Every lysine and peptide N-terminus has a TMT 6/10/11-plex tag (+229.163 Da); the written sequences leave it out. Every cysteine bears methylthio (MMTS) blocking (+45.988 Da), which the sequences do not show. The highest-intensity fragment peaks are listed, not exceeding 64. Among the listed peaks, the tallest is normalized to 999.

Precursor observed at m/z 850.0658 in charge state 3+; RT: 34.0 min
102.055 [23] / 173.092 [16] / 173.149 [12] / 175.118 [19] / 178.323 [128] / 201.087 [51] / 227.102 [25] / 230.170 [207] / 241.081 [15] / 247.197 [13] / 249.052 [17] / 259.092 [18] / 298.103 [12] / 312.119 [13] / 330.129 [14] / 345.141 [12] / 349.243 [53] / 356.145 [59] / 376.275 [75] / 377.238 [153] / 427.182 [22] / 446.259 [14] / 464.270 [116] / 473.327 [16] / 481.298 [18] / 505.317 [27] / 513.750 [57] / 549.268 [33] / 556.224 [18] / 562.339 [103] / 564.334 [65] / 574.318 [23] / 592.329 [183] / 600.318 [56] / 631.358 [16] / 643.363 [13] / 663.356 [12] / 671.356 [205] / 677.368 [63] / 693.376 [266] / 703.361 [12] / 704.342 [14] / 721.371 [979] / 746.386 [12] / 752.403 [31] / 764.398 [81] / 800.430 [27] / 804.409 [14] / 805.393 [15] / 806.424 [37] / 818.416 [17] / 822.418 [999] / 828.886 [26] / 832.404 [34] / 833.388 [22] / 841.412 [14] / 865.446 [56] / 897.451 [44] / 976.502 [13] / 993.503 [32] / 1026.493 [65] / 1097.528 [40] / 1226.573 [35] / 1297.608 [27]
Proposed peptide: GPSEAPQ(+0.98)EAEAEEGATSDGEK
Reliability: 0.98
Modifications: deamidation on Q7
Chemical formula: C99[13C]8H168N24[15N]2O45
Precursor error: -4.3 ppm
Share of listed intensity explained: 24%
Measured neutral mass: 2547.176 Da
Peaks accounted for: 102.055 -> imm(E), 230.170 -> intact tag, 376.275 -> y1, 505.317 -> y2, 562.339 -> y3, 600.318 -> b4, 643.363 -> a5, 671.356 -> b5, 677.368 -> y4, 746.386 -> y5-18, 764.398 -> y5, 865.446 -> y6, 897.451 -> b7, 993.503 -> y8, 1026.493 -> b8, 1097.528 -> b9, 1226.573 -> b10, 1297.608 -> b11

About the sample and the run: Origin (species): Mus musculus. The digest was prepared with trypsin. Data acquired on Orbitrap Fusion Lumos.